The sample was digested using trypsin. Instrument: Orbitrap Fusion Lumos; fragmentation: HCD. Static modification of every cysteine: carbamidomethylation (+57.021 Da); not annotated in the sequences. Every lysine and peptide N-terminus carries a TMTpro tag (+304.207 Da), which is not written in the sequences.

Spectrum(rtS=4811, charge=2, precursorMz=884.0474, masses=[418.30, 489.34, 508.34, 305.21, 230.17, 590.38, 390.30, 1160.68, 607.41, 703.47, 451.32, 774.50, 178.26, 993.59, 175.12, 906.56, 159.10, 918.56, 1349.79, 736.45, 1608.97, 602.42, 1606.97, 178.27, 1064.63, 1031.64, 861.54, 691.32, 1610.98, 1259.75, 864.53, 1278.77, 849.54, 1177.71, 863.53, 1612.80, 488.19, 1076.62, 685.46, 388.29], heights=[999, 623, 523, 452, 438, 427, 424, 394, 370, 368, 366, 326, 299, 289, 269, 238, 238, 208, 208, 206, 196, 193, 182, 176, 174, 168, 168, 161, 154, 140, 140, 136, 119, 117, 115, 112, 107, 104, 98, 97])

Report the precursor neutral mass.
Applying (m/z − 1.00728) × 2 yields 1766.080 Da.

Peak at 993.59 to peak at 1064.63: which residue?
Between the peaks lies a gap of 71.04, matching alanine (A), for which the residue mass is 71.04.

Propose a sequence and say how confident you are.
IATLASGLEVGK
Chance of being right: 0.99

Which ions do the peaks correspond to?
b1	418.30
b2	489.34
y2	508.34
intact tag	305.21
b3	590.38
a1	390.30
b9	1160.68
y3	607.41
b4	703.47
y1	451.32
b5	774.50
y7	993.59
y6	906.56
b7	918.56
y11	1349.79
y4	736.45
y8	1064.63
b8	1031.64
b6	861.54
b10	1259.75
y10	1278.77
y5	849.54
y9	1177.71
b4-H2O	685.46